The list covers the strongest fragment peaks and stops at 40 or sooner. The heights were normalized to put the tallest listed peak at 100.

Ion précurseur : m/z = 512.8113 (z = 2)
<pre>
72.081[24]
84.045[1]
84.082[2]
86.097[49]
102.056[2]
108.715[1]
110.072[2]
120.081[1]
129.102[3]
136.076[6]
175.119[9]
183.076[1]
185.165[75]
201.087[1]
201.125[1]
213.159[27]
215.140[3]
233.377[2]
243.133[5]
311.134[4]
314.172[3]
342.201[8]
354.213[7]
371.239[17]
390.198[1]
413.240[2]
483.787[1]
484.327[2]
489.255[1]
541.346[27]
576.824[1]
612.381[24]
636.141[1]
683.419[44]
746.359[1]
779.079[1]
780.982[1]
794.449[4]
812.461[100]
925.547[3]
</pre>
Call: VIEAAGLPVR
ID confidence: firm
Also possible: -
Elemental formula: C46H81N13O13
Bonds covered: 8 of 9
Protein match: Carbamoyl phosphate synthase large chain (carB, P38100)
Location: 979-988
Taxon: Pseudomonas aeruginosa
Explained peaks: y1 175.12; y3 371.24; y4 484.33; y5 541.35; y6 612.38; y7 683.42; y8 812.46; y9 925.55; b2 213.16; b3 342.20; b4 413.24; y3-NH3 354.21; y8-H2O 794.45; a2 185.17; internal-EA-H2O 183.08; internal-EA 201.09; internal-IE-CO 215.14; internal-IE 243.13; internal-IEA 314.17; imm(V) 72.08; imm(E-H2O) 84.05; imm(L/I) 86.10; imm(E) 102.06

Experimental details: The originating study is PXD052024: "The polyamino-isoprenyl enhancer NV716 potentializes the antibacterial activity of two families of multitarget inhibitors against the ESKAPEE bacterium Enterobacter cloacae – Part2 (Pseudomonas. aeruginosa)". Species sampled: Pseudomonas aeruginosa BWHPSA046. Digested with trypsin. Spectra from Q Exactive Plus. Fragments with a clear isotope pattern were recalculated as singly charged ions.